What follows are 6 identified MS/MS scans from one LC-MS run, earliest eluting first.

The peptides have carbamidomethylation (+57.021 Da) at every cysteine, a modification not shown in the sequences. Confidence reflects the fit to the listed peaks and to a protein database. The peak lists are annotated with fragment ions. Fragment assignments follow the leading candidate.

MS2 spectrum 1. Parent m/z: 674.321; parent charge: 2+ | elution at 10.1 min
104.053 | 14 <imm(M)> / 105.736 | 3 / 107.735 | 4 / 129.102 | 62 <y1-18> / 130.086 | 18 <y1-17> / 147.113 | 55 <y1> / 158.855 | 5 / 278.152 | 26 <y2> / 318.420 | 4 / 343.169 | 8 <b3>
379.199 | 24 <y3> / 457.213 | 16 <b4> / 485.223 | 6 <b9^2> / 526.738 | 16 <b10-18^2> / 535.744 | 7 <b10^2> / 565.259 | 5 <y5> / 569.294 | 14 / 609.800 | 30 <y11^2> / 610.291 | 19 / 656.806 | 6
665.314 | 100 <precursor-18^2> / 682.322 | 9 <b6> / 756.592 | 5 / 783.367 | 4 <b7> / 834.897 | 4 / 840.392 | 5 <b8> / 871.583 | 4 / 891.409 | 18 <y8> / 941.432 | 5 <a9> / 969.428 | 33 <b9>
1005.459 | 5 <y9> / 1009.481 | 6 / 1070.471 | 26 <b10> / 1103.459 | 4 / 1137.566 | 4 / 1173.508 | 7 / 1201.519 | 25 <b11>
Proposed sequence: EGRNPQTGETMK
How sure: 99%

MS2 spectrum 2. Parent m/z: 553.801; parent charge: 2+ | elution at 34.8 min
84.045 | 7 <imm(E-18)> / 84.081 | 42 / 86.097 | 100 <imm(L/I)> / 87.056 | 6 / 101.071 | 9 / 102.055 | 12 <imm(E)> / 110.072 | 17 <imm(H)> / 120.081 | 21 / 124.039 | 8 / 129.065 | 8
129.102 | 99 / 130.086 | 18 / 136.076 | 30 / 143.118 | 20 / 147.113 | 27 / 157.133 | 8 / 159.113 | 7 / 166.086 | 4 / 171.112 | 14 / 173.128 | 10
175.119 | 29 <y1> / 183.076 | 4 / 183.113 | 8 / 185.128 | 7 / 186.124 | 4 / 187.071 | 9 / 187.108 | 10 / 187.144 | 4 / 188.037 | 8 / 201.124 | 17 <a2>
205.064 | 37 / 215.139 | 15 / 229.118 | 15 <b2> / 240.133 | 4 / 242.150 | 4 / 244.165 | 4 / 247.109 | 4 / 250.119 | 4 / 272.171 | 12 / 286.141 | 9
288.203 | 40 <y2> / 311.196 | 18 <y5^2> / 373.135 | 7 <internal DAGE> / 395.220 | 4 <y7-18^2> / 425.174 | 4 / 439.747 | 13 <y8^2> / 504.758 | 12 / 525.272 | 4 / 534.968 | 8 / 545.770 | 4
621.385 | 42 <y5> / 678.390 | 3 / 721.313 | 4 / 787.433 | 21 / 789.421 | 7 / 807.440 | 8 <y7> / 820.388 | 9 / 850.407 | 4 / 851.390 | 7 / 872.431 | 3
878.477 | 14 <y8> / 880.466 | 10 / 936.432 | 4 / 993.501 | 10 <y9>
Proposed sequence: LDAGEPHVIR
How sure: 99%

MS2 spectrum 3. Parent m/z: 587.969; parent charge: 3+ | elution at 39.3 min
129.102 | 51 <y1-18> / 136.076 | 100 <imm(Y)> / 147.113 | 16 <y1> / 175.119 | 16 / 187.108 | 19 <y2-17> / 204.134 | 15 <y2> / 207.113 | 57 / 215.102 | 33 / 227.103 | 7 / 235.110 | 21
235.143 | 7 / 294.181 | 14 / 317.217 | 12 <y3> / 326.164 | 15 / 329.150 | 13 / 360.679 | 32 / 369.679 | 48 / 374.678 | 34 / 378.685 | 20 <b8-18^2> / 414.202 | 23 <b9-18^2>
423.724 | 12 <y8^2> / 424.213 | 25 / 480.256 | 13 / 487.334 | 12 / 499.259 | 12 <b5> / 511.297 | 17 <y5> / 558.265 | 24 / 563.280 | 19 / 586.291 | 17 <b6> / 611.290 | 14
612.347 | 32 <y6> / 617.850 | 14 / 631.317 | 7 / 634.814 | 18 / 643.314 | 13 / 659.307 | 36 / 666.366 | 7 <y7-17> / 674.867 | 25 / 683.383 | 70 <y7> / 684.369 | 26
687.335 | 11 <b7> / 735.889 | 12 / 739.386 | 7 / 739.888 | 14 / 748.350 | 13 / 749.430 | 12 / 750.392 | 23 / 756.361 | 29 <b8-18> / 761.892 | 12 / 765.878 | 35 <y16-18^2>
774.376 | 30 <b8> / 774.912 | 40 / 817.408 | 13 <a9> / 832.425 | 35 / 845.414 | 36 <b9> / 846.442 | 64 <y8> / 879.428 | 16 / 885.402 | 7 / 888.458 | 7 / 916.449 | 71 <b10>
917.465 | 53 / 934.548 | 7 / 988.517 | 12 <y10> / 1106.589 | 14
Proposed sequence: RGDIGSTSAAYATGHLGK
How sure: 99%

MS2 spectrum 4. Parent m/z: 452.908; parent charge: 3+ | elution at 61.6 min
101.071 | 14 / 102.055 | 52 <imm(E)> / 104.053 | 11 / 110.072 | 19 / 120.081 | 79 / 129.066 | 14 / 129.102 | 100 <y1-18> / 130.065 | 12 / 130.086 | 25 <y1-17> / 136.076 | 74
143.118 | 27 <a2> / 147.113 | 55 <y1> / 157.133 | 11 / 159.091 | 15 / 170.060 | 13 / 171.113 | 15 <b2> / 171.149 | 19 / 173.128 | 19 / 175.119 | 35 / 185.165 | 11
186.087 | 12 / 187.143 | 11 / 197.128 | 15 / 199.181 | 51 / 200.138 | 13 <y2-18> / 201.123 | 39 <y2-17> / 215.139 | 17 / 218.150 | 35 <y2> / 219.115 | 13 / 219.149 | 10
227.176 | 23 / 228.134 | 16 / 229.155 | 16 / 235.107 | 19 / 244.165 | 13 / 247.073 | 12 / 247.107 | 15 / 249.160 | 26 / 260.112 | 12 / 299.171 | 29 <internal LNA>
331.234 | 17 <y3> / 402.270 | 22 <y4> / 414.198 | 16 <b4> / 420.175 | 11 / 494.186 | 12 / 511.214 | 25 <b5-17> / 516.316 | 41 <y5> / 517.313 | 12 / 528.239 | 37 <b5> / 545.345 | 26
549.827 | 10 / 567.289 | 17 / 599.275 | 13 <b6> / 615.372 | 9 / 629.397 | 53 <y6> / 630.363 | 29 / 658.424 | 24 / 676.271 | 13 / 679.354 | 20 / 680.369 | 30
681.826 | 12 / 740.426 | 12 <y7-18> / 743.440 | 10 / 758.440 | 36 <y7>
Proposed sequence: LGENNAELNALAK
How sure: 99%

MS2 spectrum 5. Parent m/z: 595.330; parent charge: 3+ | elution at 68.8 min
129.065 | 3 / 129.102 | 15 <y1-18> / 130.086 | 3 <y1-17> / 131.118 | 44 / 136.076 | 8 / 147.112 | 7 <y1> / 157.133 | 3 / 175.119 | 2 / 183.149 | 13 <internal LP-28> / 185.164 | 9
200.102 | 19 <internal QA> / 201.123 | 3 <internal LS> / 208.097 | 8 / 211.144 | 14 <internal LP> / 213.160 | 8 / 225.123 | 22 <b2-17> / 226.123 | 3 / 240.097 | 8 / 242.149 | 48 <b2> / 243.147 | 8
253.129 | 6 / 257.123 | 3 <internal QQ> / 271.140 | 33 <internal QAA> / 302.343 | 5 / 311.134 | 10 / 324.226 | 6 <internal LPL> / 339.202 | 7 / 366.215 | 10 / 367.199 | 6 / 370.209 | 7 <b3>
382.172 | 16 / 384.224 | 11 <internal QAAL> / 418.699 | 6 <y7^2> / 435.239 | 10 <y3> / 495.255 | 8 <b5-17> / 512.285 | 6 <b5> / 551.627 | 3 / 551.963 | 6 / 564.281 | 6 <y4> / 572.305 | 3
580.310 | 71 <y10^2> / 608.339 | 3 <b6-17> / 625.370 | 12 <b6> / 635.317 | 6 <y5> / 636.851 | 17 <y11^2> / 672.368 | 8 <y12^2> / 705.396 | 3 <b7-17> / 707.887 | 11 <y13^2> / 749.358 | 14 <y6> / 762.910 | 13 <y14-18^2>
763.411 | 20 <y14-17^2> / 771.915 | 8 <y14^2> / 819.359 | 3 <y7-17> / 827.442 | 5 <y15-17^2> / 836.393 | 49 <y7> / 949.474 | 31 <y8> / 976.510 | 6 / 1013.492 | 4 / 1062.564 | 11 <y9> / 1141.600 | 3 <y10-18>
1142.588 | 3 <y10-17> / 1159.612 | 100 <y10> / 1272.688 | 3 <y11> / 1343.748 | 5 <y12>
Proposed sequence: LQQAALPLLSNAECKK
How sure: 99%

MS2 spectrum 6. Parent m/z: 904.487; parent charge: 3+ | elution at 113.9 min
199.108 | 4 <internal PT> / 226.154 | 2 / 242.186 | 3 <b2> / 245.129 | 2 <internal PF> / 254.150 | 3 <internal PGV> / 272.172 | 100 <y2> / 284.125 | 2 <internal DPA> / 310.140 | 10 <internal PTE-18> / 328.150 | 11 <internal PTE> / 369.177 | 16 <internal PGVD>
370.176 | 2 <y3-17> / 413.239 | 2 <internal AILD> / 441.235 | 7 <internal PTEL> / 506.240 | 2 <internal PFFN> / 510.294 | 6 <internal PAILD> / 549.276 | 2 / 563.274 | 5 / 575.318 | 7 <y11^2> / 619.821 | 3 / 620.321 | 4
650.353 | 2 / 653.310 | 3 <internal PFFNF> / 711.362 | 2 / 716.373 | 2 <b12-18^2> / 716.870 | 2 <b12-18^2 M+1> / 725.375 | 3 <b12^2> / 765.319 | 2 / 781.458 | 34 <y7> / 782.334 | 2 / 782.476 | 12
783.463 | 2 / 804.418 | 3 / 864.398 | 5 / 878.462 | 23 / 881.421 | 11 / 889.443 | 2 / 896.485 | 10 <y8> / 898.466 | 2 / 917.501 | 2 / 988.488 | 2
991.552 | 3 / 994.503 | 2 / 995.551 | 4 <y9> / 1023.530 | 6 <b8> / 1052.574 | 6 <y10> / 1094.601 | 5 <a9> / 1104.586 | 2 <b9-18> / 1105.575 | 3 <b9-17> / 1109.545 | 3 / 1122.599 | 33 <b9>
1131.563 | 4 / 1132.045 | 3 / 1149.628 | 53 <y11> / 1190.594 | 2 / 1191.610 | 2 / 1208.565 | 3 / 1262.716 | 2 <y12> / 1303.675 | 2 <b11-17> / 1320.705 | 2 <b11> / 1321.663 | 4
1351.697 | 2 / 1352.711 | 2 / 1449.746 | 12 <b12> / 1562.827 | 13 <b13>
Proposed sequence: KIPFFNFEVPTELPGVDPAILDPR
How sure: 90%

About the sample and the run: The digest was prepared with trypsin.